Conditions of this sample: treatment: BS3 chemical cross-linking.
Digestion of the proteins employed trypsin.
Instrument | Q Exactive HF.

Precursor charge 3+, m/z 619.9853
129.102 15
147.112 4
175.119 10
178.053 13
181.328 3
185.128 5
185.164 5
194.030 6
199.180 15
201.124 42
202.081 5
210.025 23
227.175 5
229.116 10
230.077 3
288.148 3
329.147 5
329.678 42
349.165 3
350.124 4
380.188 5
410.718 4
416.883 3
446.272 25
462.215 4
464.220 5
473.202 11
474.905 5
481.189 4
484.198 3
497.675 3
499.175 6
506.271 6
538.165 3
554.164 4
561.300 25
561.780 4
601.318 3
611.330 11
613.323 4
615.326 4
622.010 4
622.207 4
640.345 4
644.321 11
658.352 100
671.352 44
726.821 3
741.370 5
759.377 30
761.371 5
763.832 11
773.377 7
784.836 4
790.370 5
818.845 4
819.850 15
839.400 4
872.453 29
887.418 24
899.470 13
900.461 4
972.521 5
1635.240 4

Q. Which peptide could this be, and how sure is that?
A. MKEAALDIVNDPN(deam)GITR (confidence 99%)

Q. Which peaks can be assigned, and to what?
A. 175.119 [y1], 185.128 [internal AL], 201.124 [internal LD-CO], 202.081 [internal ND-CO], 229.116 [internal LD], 230.077 [internal ND], 329.147 [internal VND], 329.678 [y6²⁺], 380.188 [b7²⁺], 446.272 [y4], 561.300 [y5], 640.345 [y6-H2O], 658.352 [y6], 759.377 [b7], 773.377 [y7], 872.453 [b8], 887.418 [y8]

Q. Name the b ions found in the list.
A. b7 and b8.

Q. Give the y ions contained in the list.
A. y1, y4, y5, y6, y7 and y8.

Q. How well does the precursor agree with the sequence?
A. Theory gives m/z 619.9840; the error is then +2.1 ppm.

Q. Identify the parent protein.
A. C-phycocyanin beta subunit (cpcB, Q54714), residues 134 to 150.